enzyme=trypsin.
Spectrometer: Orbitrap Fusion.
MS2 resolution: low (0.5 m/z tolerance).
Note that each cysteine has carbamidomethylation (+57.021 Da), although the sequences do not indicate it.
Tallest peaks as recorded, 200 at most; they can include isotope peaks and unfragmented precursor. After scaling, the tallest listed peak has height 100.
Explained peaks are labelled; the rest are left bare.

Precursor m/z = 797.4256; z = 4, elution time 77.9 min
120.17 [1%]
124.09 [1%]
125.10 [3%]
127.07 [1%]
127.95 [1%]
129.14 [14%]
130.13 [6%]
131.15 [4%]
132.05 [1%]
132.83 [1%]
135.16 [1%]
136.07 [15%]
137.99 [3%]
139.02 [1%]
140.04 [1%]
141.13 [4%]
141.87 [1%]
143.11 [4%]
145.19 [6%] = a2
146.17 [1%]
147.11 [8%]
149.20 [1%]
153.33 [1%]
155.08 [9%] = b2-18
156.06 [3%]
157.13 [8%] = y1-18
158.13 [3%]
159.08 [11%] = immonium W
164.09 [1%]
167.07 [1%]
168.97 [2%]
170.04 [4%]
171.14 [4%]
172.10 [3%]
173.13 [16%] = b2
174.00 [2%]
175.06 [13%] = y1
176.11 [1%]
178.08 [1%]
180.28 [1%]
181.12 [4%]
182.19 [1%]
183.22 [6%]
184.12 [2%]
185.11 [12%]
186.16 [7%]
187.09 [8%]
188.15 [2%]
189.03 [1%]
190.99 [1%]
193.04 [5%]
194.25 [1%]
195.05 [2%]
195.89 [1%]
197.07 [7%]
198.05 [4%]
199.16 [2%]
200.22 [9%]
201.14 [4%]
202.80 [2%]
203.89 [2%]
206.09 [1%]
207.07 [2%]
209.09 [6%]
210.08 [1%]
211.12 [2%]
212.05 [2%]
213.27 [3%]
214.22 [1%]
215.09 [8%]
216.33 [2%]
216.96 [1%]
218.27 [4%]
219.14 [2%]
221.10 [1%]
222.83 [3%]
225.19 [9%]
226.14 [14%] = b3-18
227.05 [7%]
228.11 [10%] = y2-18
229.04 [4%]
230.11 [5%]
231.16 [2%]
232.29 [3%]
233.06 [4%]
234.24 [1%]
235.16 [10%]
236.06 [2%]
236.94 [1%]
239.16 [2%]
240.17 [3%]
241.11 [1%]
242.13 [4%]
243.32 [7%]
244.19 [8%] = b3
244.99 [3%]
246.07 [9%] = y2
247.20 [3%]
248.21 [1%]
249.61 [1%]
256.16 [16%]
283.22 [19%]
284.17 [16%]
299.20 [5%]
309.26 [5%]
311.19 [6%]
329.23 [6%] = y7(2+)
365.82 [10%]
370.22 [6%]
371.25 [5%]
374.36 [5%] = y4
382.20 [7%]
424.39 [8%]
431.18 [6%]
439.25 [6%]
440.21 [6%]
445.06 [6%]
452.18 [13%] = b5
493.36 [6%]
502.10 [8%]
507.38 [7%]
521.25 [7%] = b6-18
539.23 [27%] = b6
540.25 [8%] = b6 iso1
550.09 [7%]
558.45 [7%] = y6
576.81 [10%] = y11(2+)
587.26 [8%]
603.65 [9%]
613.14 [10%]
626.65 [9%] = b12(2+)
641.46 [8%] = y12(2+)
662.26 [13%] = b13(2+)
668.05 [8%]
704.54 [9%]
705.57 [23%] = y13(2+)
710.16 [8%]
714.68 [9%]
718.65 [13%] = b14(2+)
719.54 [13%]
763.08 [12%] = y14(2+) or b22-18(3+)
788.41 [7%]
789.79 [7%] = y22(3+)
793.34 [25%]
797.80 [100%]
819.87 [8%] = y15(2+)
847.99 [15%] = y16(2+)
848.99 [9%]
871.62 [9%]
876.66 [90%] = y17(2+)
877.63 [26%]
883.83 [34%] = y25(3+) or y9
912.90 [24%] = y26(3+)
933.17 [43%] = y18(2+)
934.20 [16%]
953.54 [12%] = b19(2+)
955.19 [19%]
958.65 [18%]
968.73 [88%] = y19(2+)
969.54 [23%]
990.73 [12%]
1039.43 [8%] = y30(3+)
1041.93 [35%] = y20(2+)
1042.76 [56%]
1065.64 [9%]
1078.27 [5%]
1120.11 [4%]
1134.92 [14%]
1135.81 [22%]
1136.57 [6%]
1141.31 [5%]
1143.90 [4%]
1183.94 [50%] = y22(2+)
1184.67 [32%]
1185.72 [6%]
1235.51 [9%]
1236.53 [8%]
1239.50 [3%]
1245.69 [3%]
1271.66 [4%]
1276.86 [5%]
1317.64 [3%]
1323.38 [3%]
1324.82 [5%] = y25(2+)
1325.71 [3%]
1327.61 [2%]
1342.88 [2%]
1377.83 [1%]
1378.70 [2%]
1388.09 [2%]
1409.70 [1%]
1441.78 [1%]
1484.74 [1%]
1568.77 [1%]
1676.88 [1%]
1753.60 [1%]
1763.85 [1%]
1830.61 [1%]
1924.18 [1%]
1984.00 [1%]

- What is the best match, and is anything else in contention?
  * ATAAHSPGKPWFAIGGIDQERLPEVLAAGAR, probability 99%

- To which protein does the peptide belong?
  Thiamine-phosphate synthase (thiE, A0QQK7), residues 168 to 198.

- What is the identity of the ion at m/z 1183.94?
  The peak at m/z 1183.94 belongs to y22(2+), i.e. the last 22 residues (PWFAIGGIDQERLPEVLAAGAR), charge 2+.